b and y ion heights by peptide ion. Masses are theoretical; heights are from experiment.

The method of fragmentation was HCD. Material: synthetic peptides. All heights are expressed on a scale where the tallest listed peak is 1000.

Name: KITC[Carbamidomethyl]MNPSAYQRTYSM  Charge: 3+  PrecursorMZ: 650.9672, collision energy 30
	150.058 : 765 (y1)
	237.090 : 863 (y2)
	242.186 : 216 (b2)
	343.234 : 78 (b3)
	374.678 : 177 (b6(2+))
	400.154 : 59 (y3)
	423.204 : 118 (b7(2+))
	466.720 : 59 (b8(2+))
	474.716 : 157 (y7(2+))
	503.265 : 294 (b4)
	602.277 : 353 (y10(2+))
	634.305 : 314 (b5)
	657.302 : 412 (y5)
	725.850 : 157 (b12(2+))
	748.348 : 1000 (b6)
	785.361 : 569 (y6)
	857.906 : 353 (b14(2+))
	901.422 : 118 (b15(2+))
	932.433 : 118 (b8)
	948.424 : 883 (y7)
	1003.470 : 235 (b9)
	1019.461 : 784 (y8)
	1106.494 : 196 (y9)
	1203.546 : 157 (y10)

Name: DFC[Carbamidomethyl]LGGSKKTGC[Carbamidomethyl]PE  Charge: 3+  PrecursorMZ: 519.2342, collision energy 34
	148.060 : 240 (y1)
	245.113 : 1000 (y2)
	263.103 : 110 (b2)
	405.144 : 40 (y3)
	423.133 : 80 (b3)
	482.232 : 40 (y9(2+))
	510.743 : 370 (y10(2+))
	567.285 : 320 (y11(2+))
	647.300 : 700 (y12(2+))
	691.308 : 60 (y6)
	720.834 : 30 (y13(2+))
	819.403 : 40 (y7)
	906.435 : 40 (y8)
	963.456 : 30 (y9)
	1020.478 : 190 (y10)

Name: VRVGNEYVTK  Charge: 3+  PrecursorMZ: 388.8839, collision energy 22
	147.113 : 250 (y1)
	174.118 : 60 (y3(2+))
	248.160 : 590 (y2)
	255.650 : 120 (y4(2+))
	256.177 : 160 (b2)
	263.658 : 70 (b5(2+))
	320.171 : 50 (y5(2+))
	328.180 : 170 (b6(2+))
	347.229 : 1000 (y3)
	355.245 : 50 (b3)
	409.711 : 30 (b7(2+))
	412.267 : 160 (b4)
	455.237 : 30 (y8(2+))
	510.292 : 600 (y4)
	526.310 : 450 (b5)
	533.288 : 130 (y9(2+))
	639.335 : 170 (y5)
	655.352 : 580 (b6)
	753.378 : 20 (y6)
	810.399 : 20 (y7)
	818.416 : 70 (b7)

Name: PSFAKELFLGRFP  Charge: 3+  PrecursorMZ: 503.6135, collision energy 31
	116.071 : 180 (y1)
	185.092 : 170 (b2)
	332.160 : 60 (b3)
	387.213 : 70 (b7(2+))
	403.198 : 140 (b4)
	476.262 : 750 (y4)
	553.821 : 140 (y9(2+))
	589.346 : 1000 (y5)
	660.335 : 70 (b6)
	662.874 : 90 (y11(2+))
	706.390 : 340 (y12(2+))
	736.414 : 630 (y6)
	849.498 : 170 (y7)
	920.488 : 70 (b8)
	978.541 : 270 (y8)

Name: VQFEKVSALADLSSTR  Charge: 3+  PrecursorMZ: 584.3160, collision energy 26
	175.119 : 60 (y1)
	228.134 : 660 (b2)
	363.199 : 220 (y3)
	375.203 : 60 (b3)
	431.735 : 70 (y8(2+))
	445.243 : 110 (b8(2+))
	450.231 : 930 (y4)
	501.785 : 130 (b9(2+))
	537.303 : 50 (b10(2+))
	563.315 : 490 (y5)
	594.817 : 280 (b11(2+))
	624.351 : 130 (y12(2+))
	678.342 : 870 (y6)
	688.873 : 50 (y13(2+))
	749.379 : 850 (y7)
	762.407 : 1000 (y14(2+))
	818.441 : 200 (b7)
	826.436 : 70 (y15(2+))
	862.463 : 170 (y8)
	889.478 : 280 (b8)
	933.500 : 70 (y9)
	1002.562 : 140 (b9)
	1020.532 : 170 (y10)
	1119.600 : 120 (y11)
	1188.626 : 130 (b11)

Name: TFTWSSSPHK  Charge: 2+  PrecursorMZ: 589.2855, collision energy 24
	147.113 : 80 (y1)
	249.123 : 500 (b2)
	284.172 : 40 (y2)
	350.171 : 170 (b3)
	381.224 : 150 (y3)
	414.704 : 30 (y7(2+))
	465.227 : 510 (y8(2+))
	468.257 : 70 (y4)
	536.250 : 20 (b4)
	538.762 : 140 (y9(2+))
	555.289 : 140 (y5)
	623.282 : 30 (b5)
	642.321 : 380 (y6)
	797.346 : 10 (b7)
	828.400 : 440 (y7)
	929.448 : 1000 (y8)
	1031.458 : 70 (b9)
	1076.516 : 20 (y9)